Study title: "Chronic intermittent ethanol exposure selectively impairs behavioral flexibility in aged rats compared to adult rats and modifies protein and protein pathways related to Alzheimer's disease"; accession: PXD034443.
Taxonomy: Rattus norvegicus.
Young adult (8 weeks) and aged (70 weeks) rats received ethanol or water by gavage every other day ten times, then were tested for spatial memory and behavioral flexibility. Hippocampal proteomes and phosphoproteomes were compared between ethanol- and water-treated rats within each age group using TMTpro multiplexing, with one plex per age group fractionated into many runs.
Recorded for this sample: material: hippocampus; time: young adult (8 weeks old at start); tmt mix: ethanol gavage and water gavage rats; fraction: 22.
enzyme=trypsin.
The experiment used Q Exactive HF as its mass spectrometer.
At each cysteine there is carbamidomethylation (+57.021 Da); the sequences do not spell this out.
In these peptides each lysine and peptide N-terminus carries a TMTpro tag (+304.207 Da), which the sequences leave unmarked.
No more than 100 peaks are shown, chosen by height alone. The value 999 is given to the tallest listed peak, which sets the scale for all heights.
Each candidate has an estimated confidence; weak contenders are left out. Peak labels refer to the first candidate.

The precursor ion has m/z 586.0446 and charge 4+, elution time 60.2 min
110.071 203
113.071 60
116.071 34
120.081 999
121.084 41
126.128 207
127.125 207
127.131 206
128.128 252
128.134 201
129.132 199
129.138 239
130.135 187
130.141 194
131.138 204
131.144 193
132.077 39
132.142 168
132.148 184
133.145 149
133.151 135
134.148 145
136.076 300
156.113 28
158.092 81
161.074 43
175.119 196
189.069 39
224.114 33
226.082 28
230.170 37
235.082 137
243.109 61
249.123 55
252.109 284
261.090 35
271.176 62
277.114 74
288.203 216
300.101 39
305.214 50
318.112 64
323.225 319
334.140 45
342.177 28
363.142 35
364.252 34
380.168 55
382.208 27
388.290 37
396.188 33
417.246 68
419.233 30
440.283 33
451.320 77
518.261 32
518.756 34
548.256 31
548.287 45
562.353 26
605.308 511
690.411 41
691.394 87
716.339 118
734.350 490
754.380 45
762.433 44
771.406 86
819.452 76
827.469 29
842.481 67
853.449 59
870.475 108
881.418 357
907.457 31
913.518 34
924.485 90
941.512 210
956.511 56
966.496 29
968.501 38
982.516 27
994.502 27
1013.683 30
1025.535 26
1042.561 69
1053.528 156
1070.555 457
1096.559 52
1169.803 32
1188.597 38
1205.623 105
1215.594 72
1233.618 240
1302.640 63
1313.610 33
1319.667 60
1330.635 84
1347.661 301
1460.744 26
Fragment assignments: 175.119 [y1 +R]; 288.203 [y2 +L]; 417.246 [y3 +E]; 548.287 [y4 +M]; 605.308 [y5 +G]; 734.350 [y6 +E]; 881.418 [y7 +F]; 994.502 [y8 +I]; 771.406 [b4]; 870.475 [b5 +V]; 941.512 [b6 +A]; 1070.555 [b7 +E]; 1233.618 [b8 +Y]; 1347.661 [b9 +N]; 1460.744 [b10 +I]; 158.092 [y1-NH3]; 271.176 [y2-NH3]; 716.339 [y6-H2O]; 754.380 [b4-NH3]; 853.449 [b5-NH3]; 924.485 [b6-NH3]; 1053.528 [b7-NH3]; 1330.635 [b9-NH3]; 842.481 [a5]; 913.518 [a6]; 1042.561 [a7]; 1205.623 [a8]; 1319.667 [a9]; 161.074 [int(GM-CO)]; 189.069 [int(GM)]; 261.090 [int(ME)]; 300.101 [int(EGM-H2O)]; 318.112 [int(EGM)]; 334.140 [int(FEG)]; 110.071 [immonium H]; 120.081 [immonium F]; 136.076 [immonium Y]; 305.214 [intact tag]; 126.128 [reporter ion]; 127.125 [reporter ion]; 127.131 [reporter ion]; 128.128 [reporter ion]; 128.134 [reporter ion]; 129.132 [reporter ion]; 129.138 [reporter ion]; 130.135 [reporter ion]; 130.141 [reporter ion]; 131.138 [reporter ion]; 131.144 [reporter ion]; 132.142 [reporter ion]; 132.148 [reporter ion]; 133.145 [reporter ion]; 133.151 [reporter ion]; 134.148 [reporter ion]; 121.084 [immonium F isotope]
Peptide candidates: {"NHQSVAEYNIFEGMELR": "99%"}
Modifications: only the fixed ones | Chemical formula: C96[13C]7H158N26[15N]2O32S | Monoisotopic mass: 2340.1493 Da | Intensity explained: 79% | Cleavages seen: 13 of 16 | Source protein: Dihydropyrimidinase-related protein 3 (Dpysl3, Q62952)